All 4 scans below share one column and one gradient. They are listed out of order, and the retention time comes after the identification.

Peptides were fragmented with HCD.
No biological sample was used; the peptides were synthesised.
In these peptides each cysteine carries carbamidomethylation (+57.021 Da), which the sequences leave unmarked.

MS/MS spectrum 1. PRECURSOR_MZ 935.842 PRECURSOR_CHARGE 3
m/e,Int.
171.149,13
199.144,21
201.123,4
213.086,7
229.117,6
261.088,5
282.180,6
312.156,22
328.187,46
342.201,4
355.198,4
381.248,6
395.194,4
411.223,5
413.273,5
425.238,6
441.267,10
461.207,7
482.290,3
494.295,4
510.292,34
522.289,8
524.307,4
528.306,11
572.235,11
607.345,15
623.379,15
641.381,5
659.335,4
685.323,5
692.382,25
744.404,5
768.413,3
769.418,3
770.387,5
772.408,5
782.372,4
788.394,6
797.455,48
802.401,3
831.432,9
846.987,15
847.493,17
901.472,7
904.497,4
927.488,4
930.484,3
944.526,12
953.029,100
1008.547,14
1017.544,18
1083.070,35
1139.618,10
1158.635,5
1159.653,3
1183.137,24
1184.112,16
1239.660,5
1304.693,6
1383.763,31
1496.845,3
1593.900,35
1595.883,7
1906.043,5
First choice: VVEISIMEPDVPLPQTLLSHPSYLK 99%
Peaks accounted for:
mz,ion
171.149,a2
199.144,b2
201.123,internal IS
213.086,internal PD
229.117,internal VE
261.088,internal ME
312.156,internal PDV
328.187,b3
342.201,internal VEI
413.273,a4
425.238,internal DVPL
441.267,b4
461.207,internal SIME
510.292,y4
522.289,internal PDVPL
528.306,b5
607.345,y5
623.379,b6-H2O
641.381,b6
692.382,y12^2+
744.404,y6
797.455,y14^2+
831.432,y7
846.987,y15^2+
847.493,y15^2+ 13C
901.472,b8
904.497,y16^2+
927.488,y8-NH3
944.526,y8
953.029,y17^2+
1008.547,y18-H2O^2+
1017.544,y18^2+
1083.070,y19^2+
1139.618,y20^2+
1158.635,y10
1183.137,y21^2+
1239.660,y22^2+
1383.763,y12
1496.845,y13
1593.900,y14
RT (min): 54.9

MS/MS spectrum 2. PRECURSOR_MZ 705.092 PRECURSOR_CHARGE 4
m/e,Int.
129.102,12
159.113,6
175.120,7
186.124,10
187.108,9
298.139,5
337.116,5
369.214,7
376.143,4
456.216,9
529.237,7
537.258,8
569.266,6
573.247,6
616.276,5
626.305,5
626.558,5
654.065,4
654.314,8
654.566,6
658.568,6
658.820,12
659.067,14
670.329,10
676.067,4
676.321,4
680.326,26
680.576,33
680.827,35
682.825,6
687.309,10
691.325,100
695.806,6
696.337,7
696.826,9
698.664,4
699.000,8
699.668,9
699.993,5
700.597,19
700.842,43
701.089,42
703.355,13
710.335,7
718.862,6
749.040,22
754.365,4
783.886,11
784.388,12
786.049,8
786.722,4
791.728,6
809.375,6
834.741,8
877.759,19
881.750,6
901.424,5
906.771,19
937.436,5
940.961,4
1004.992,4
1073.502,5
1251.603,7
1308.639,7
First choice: VSEEQHVQSGGLGKPFPEGERPCHR 99%
Peaks accounted for:
mz,ion
159.113,a2
175.120,y1
186.124,internal GK
187.108,b2
298.139,b3-H2O
456.216,y7^2+
569.266,y4
573.247,b5
626.305,b12^2+
658.568,y23^4+
658.820,y23^4+ 13C
659.067,y23^4+ 13C2
670.329,y18^3+
680.326,y24^4+
680.576,y24^4+ 13C
680.827,y24^4+ 13C2
691.325,y11^2+
700.597,prec-H2O^4+
700.842,prec-NH3^4+
701.089,prec-NH3^4+ 13C
703.355,y19^3+
710.335,b14-NH3^2+
718.862,b14^2+
749.040,y20^3+
783.886,y13^2+
784.388,y13^2+ 13C
791.728,y21^3+
809.375,b7
834.741,y22^3+
877.759,y23^3+
881.750,b24^3+
906.771,y24^3+
937.436,b8
940.961,y17^2+
1004.992,y18^2+
1251.603,b12
1308.639,b13
RT (min): 20.9

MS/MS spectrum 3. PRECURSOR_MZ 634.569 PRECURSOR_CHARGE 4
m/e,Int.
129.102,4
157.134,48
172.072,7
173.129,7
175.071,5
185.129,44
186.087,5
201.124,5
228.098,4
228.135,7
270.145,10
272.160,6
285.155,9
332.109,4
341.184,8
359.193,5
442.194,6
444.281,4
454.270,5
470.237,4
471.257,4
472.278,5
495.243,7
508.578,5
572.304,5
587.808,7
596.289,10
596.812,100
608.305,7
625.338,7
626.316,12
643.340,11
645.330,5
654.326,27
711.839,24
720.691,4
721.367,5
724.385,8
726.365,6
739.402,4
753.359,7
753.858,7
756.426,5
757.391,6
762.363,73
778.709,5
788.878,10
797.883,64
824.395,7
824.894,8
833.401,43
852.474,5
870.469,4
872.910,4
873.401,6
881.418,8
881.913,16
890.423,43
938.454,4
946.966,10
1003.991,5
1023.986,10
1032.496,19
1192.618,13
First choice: LASSLGNLNAATDDPENKKTSSSSK 99%
Peaks accounted for:
mz,ion
129.102,y1-H2O
157.134,a2
172.072,internal GN
173.129,internal SL-CO
175.071,internal SS
185.129,b2
186.087,internal NA
201.124,internal SL
228.135,internal NL
272.160,b3
285.155,internal LGN
332.109,internal TDD
341.184,b4-H2O
359.193,b4
444.281,a5
454.270,b5-H2O
472.278,b5
495.243,y5
508.578,y14^3+
587.808,y11-H2O^2+
596.289,y6
596.812,y11^2+
626.316,b7-NH3
643.340,b7
654.326,y12^2+
711.839,y13^2+
724.385,y7
726.365,y21^3+
739.402,b8-NH3
753.359,y14-H2O^2+
753.858,y14-H2O^2+ 13C
756.426,b8
762.363,y14^2+
788.878,y15-H2O^2+
797.883,y15^2+
824.395,y16-H2O^2+
824.894,y16-NH3^2+
833.401,y16^2+
852.474,y8
870.469,b9
881.418,y17-H2O^2+
881.913,y17-NH3^2+
890.423,y17^2+
938.454,y18-NH3^2+
946.966,y18^2+
1003.991,y19^2+
1023.986,y20-NH3^2+
1032.496,y20^2+
1192.618,y11
RT (min): 25.6

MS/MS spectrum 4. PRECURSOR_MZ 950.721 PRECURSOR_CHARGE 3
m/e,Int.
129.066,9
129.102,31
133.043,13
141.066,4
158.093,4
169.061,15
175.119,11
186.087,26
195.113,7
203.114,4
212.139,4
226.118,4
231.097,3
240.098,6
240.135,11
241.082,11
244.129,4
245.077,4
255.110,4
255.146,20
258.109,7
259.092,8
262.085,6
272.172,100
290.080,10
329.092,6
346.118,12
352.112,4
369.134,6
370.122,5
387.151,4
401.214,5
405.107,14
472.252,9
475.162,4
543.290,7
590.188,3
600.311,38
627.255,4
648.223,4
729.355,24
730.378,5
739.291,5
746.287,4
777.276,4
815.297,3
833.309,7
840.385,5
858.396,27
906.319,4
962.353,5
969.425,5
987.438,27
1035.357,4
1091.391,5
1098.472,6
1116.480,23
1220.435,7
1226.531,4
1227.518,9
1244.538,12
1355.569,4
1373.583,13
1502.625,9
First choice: GQCEDKDEEEKEEQEEEEGAAEPR 99%
Peaks accounted for:
mz,ion
129.066,internal GA
133.043,immonium C(cam)
158.093,a2
169.061,b2-NH3
175.119,y1
186.087,b2
231.097,internal EE-CO
240.098,internal EQ-H2O
241.082,internal EE-H2O
244.129,internal DK
245.077,internal ED
255.146,y2-NH3
258.109,internal EQ
259.092,internal EE
262.085,internal CE-CO
272.172,y2
290.080,internal CE
329.092,b3-NH3
346.118,b3
387.151,internal EEQ
401.214,y3
405.107,internal CED
472.252,y4
475.162,b4
543.290,y5
590.188,b5
600.311,y6
729.355,y7
739.291,b12^2+
815.297,b7-H2O
833.309,b7
840.385,y8-H2O
858.396,y8
962.353,b8
969.425,y9-H2O
987.438,y9
1091.391,b9
1098.472,y10-H2O
1116.480,y10
1220.435,b10
1226.531,y11-H2O
1227.518,y11-NH3
1244.538,y11
1355.569,y12-H2O
1373.583,y12
1502.625,y13
RT (min): 18.6